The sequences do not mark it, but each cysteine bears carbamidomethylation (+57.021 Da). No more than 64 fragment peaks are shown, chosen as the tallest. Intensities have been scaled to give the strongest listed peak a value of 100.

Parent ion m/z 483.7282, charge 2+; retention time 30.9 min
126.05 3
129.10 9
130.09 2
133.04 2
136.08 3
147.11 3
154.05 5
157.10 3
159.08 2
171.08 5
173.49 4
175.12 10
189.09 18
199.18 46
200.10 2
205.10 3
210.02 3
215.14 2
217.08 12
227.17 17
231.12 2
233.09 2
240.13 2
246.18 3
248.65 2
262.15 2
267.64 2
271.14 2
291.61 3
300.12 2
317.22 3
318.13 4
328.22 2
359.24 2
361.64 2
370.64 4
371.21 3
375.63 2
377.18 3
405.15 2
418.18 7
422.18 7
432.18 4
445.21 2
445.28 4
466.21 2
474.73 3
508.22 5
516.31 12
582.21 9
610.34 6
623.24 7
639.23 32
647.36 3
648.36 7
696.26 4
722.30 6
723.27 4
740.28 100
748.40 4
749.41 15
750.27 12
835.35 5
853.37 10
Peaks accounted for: {"133.04": "immonium C(cam)", "159.08": "internal TG", "175.12": "y1", "199.18": "a2", "215.14": "internal LT", "227.17": "b2", "262.15": "y2", "291.61": "y4^2", "328.22": "b3", "361.64": "y6-H2O^2", "370.64": "y6^2", "405.15": "y3-NH3", "418.18": "y7-H2O^2", "422.18": "y3", "474.73": "precursor-H2O^2", "582.21": "y4", "639.23": "y5", "740.28": "y6", "835.35": "y7-H2O", "853.37": "y7"}
Best hit: LLTGCCSR (confidence 99%)
Modifications: only the fixed ones
Theoretical neutral mass: 965.4423 Da
Precursor error: -0.4 ppm
Matched intensity: 57%
Backbone bonds with an ion: 7 of 7
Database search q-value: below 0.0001
Protein match: Calcium homeostasis modulator protein 6 (Calhm6, Q8C9E8)
Location: 77-84
Protein's organism: Mus musculus

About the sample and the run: The origin of the sample is Mus musculus. Cleavage enzyme: trypsin. Fragmentation: HCD; instrument: Orbitrap Fusion Lumos.